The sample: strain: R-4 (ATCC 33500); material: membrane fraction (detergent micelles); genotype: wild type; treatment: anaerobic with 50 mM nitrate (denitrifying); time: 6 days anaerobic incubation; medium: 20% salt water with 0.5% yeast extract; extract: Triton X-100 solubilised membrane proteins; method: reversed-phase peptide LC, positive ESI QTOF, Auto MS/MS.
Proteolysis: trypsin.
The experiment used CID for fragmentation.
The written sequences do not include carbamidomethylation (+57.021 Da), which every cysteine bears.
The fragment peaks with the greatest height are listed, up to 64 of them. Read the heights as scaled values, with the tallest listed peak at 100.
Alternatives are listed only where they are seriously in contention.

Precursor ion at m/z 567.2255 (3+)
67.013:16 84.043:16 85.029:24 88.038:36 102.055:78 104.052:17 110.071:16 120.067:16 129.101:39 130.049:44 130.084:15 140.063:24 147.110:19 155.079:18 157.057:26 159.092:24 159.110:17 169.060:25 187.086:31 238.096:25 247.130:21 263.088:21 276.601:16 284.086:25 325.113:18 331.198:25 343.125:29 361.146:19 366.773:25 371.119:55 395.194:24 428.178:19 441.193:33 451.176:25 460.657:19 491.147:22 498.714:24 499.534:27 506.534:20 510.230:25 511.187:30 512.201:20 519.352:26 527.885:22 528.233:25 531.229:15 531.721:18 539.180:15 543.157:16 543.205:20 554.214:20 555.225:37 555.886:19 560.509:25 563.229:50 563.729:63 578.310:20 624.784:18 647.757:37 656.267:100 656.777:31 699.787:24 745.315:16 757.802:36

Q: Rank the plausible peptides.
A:
1) EGDSWEDHAYDTM(+15.99)K - 0.99

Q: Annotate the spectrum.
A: a(1) (102.055); immonium M (104.052); immonium H (110.071); y(1)-H2O (129.101); y(1)-NH3 (130.084); y(1) (147.110); immonium W (159.092); b(2)-H2O (169.060); b(3)-H2O (284.086); y(3)-CH4SO (331.198); b(4)-H2O (371.119); y(3) (395.194); y(7)^2 (441.193); y(8)^2 (498.714); y(4) (510.230); y(9)-CH4SO^2 (531.229); y(9)-H2O^2 (554.214); y(9)^2 (563.229); y(9)^2 M+1 (563.729); y(10)-NH3^2 (647.757); y(10)^2 (656.267); y(11)^2 (699.787)

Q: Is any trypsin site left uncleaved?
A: No.

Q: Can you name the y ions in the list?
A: y1, y3, y4, y7, y8, y9, y10 and y11.

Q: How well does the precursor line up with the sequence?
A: Against the calculated m/z of 567.2229, the error is +4.6 ppm.